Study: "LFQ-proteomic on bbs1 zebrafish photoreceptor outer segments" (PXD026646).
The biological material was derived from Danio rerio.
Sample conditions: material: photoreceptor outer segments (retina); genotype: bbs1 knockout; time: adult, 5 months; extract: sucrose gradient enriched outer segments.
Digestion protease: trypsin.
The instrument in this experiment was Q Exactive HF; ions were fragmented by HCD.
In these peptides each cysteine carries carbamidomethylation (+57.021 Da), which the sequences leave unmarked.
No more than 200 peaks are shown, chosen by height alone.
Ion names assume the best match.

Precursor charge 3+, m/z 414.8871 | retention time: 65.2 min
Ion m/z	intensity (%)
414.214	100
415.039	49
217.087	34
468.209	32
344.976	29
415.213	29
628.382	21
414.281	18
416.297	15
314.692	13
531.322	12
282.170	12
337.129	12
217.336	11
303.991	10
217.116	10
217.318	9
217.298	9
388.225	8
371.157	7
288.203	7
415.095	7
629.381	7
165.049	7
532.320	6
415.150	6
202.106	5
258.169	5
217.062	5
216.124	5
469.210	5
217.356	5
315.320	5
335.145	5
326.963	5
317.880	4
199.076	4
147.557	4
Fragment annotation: 531.322: y4, 628.382: y5, 314.692: y5++, 388.225: y6++, 468.209: b5, 371.157: internal-PSAD, 469.210: b5 iso1, 532.320: y4 iso1, 629.381: y5 iso1
ID: PPSADFPDLRK
Estimated probability: 60%